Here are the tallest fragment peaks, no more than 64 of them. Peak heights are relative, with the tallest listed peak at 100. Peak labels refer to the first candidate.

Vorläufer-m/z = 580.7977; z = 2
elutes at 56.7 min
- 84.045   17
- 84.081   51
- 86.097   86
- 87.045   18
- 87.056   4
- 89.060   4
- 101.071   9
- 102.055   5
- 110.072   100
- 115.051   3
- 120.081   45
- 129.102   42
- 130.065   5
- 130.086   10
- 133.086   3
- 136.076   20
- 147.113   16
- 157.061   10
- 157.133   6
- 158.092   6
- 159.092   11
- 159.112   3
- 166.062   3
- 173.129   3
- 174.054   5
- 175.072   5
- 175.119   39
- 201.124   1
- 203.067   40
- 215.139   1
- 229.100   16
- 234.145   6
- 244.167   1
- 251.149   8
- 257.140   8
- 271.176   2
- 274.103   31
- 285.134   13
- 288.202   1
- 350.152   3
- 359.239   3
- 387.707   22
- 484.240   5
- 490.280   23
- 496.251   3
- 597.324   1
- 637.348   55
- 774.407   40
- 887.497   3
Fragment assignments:
- y1+, 175.119
- y2+, 288.202
- y3+, 359.239
- y4+, 490.280
- y5+, 637.348
- y6+, 774.407
- y6++, 387.707
- y7+, 887.497
- b2+, 203.067
- b3+, 274.103
- y1-NH3+, 158.092
- y2-NH3+, 271.176
- a2+, 175.072
- int LH, 251.149
- int HF-CO, 257.140
- int HF, 285.134
- int FMA, 350.152
- immonium L/I, 86.097
- immonium H, 110.072
- immonium F, 120.081
Match: SDALHFMALR
Certainty: confident
Formula: C51H81N15O14S; Calculated monoisotopic mass: 1159.5808 Da; Mass error: +0.0 ppm; Share of listed intensity explained: 65%; Bonds covered: 8 of 9; Neutral mass: 1159.581 Da

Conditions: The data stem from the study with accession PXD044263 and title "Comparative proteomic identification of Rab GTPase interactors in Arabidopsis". Species sampled: Arabidopsis thaliana. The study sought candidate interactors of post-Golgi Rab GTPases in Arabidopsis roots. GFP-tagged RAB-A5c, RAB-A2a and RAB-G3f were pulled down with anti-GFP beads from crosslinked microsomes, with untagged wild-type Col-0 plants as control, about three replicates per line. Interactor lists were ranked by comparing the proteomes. Recorded for this sample: strain: Col-0; material: roots; treatment: naphthyl acetic acid; dose: 5 µM; time: 3 days after treatment (17 days growth); medium: 0.3x Murashige and Skoog, 1% sucrose, liquid; extract: anti-GFP co-immunoprecipitation of crosslinked microsomes. For digestion, trypsin was used. Instrument | Q Exactive.